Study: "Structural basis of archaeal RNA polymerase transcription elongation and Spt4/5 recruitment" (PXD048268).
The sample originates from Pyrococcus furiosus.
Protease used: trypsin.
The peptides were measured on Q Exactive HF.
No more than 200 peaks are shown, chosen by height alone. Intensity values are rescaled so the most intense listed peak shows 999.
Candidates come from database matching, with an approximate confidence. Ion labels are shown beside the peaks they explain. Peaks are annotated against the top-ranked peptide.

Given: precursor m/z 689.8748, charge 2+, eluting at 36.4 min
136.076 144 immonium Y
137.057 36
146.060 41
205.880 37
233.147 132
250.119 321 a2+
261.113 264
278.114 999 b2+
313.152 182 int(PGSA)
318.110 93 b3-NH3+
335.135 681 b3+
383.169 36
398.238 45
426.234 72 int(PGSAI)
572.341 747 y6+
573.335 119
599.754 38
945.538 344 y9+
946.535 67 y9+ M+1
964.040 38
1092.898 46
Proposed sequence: NYGVPYIPGSAIK
Probability: 90%
PTMs: none | Molecular formula: C65H99N15O18 | Theoretical neutral mass: 1377.7293 Da | Precursor mass error: +4.2 ppm | Backbone bonds with an ion: 4 of 12 | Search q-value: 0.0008 | Protein: CRISPR system Cmr subunit Cmr6 (cmr6, Q8U1T1) | Protein positions: 138-150 | Observed mass: 1377.735 Da